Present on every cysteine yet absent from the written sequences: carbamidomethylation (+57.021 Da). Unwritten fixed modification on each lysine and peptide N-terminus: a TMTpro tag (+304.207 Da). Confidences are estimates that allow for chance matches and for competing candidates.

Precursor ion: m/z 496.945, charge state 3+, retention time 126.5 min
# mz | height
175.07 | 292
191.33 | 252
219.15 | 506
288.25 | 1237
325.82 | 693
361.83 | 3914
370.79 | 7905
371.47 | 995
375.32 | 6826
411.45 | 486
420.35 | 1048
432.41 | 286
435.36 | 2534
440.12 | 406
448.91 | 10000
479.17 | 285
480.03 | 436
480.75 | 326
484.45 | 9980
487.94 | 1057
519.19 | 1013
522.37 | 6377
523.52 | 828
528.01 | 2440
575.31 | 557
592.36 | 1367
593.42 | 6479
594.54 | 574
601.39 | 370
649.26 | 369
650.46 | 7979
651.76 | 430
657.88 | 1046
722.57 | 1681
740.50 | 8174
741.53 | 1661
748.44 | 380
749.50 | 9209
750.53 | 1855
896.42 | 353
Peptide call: VDMVFASFIR
Reliability: 0.99
Modified residues: only the fixed ones
Molecular formula: C63[13C]7H110N14[15N]2O17S
Calculated monoisotopic mass: 1487.8131 Da
Explained intensity: 87%
Backbone bonds with an ion: 7 of 9
Protein match: Pyruvate kinase PKM (Pkm, P52480)
Taxon: Mus musculus
Specificity: one end was not made by the enzyme
Annotated peaks: 175.07 -> y1 | 288.25 -> y2 | 370.79 -> y6 2+ | 375.32 -> b4 2+ | 411.45 -> y7-H2O 2+ | 420.35 -> y7 2+ | 435.36 -> y3 | 448.91 -> b5 2+ | 484.45 -> b6 2+ | 522.37 -> y4 | 523.52 -> y4 iso1 | 528.01 -> b7 2+ | 575.31 -> y5-H2O | 592.36 -> b8-H2O 2+ | 593.42 -> y5 | 594.54 -> y5 iso1 | 601.39 -> b8 2+ | 650.46 -> b3 | 657.88 -> b9 2+ | 740.50 -> y6 | 741.53 -> y6 iso1 | 749.50 -> b4 | 750.53 -> b4 iso1 | 896.42 -> b5

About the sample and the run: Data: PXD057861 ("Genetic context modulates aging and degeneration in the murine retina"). Species: Mus musculus. Recorded for this sample: material: retina; mixed conditions: nine mouse strains at 4, 12 and 18 months, both sexes, plus pooled carrier channel. Enzyme: trypsin. The measurements used Orbitrap Eclipse as the mass spectrometer and CID for fragmentation. Expect fragment mass errors of up to 0.5 m/z.